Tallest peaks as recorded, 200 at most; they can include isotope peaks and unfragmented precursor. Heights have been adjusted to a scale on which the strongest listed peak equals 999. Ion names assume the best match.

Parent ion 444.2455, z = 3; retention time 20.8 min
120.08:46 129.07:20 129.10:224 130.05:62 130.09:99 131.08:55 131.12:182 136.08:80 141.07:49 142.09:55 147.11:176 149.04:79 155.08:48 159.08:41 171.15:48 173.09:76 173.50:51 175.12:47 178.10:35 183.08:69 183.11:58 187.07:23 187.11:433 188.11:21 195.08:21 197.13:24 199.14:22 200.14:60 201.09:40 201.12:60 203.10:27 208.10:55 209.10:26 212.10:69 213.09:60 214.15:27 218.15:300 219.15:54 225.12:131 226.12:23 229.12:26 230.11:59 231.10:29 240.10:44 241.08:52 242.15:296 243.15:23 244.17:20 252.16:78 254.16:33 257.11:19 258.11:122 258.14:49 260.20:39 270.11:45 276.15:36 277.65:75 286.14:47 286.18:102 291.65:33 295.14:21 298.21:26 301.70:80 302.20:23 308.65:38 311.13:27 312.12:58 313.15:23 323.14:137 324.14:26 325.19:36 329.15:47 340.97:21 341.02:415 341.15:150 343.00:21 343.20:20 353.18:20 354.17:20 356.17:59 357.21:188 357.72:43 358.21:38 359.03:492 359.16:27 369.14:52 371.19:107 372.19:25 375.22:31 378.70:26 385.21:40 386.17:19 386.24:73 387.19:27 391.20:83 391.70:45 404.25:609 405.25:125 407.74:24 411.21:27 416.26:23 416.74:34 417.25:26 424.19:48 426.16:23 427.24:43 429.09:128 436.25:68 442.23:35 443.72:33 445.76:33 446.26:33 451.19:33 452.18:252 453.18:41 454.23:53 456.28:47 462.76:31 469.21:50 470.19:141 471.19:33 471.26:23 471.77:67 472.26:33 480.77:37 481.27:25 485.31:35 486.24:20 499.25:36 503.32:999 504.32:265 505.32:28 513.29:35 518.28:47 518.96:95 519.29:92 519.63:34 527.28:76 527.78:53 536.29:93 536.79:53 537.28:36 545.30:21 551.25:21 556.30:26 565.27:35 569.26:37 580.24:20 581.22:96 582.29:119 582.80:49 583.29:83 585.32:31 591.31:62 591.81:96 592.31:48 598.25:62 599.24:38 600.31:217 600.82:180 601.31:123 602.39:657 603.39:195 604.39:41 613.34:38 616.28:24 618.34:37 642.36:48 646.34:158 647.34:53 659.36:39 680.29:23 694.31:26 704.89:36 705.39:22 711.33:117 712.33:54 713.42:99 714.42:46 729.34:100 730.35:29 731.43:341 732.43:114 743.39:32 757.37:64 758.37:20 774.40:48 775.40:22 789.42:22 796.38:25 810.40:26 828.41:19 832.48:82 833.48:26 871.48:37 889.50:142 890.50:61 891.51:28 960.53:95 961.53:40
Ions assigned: y1 +K at 147.11, y2 +A at 218.15, y3 +K[Carboxymethyl] at 404.25, y4 +V at 503.32, y4++ at 252.16, y5 +V at 602.39, y5++ at 301.70, y6 +E at 731.43, y7 +T at 832.48, y7++ at 416.74, y8 +G at 889.50, y9 +A at 960.53, y9++ at 480.77, y10++ +E at 545.30, b2 +IQ at 242.15, b3 +E at 371.19, b4 +A at 442.23, b5 +G at 499.25, b7 +TE at 729.34, b8 +V at 828.41, y1-H2O at 129.10, y1-NH3 at 130.09, y2-H2O at 200.14, y2-NH3 at 201.12, y3-H2O at 386.24, y4-H2O at 485.31, y6-H2O at 713.42, y6-H2O++ at 357.21, y7-H2O++ at 407.74, y8-H2O at 871.48, y8-H2O++ at 436.25, y9-H2O++ at 471.77, y9-NH3++ at 472.26, y10-H2O++ at 536.29, y11-H2O++ at 600.31, b2-NH3 at 225.12, b3-H2O at 353.18, b3-NH3 at 354.17, b6-H2O at 582.29, b7-H2O at 711.33, b8-H2O at 810.40, a2 at 214.15, a3 at 343.20, int. AG at 129.07, int. GT-CO at 131.08, int. GT-H2O at 141.07, int. GT at 159.08, int. VV-CO at 171.15, int. EA-CO at 173.09, int. EA-H2O at 183.08, int. VV at 199.14, int. EA at 201.09, int. TE-CO at 203.10, int. AGT-H2O at 212.10, int. TE-H2O at 213.09, int. EV at 229.12, int. AGT at 230.11, int. TE at 231.10, int. QE-H2O at 240.10, int. QE at 258.11, int. K[Carboxymethyl]A at 258.14, int. VK[Carboxymethyl] at 286.18, int. QEA-H2O at 311.13, int. QEA at 329.15, int. EAGT at 359.16, int. QEAG at 386.17, int. GTEV at 387.19, int. VVK[Carboxymethyl]A at 456.28, y2 isotope at 219.15, b2-NH3 isotope at 226.12, b2 isotope at 243.15, y5++ isotope at 302.20, y6-H2O++ isotope at 357.72, b3 isotope at 372.19, y3 isotope at 405.25, y7++ isotope at 417.25, y4 isotope at 504.32, y4 2nd isotope at 505.32, y10-H2O++ isotope at 536.79, b6-H2O isotope at 583.29, y11-H2O++ isotope at 600.82, y11-H2O++ 2nd isotope at 601.31, y5 isotope at 603.39, y5 2nd isotope at 604.39, b7 isotope at 730.35, y6 isotope at 732.43, y7 isotope at 833.48, y8 isotope at 890.50, y8 2nd isotope at 891.51, y9 isotope at 961.53
Best match: IQEAGTEVVK[Carboxymethyl]AK
Conf.: more likely than not, 75%
Not ruled out: -

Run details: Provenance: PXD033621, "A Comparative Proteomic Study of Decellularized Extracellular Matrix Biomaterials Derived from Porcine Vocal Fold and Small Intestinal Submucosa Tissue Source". The sample material stems from Sus scrofa. Sample conditions: material: vocal fold; treatment: native (not decellularized). Proteolytic enzyme: trypsin. Recorded on Orbitrap Fusion.